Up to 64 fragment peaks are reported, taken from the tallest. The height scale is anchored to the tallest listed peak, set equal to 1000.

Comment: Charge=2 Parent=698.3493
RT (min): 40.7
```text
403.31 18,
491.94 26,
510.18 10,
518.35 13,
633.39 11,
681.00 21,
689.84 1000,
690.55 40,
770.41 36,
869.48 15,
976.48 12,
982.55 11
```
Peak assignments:
403.31	y3
518.35	y4
633.39	y5
770.41	y6
491.94	y8^2
976.48	b9-17
Best candidate: QGIDLVHDDVER [confident, 99%]
Modified residues: none | Theoretical neutral mass: 1394.6790 Da | Precursor mass error: +3.6 ppm | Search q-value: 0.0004 | Residues whose order the peaks leave open: Q1-D4, L5-V6, V10-R12

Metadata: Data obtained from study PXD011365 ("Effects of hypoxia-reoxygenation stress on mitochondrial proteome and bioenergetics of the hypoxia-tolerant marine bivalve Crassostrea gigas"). Taxonomy: Magallana gigas. Conditions of this sample: material: gill mitochondria. The peptides result from digestion with trypsin. Dissociation method: CID. Fragment masses are of low resolution, good to about 0.5 m/z.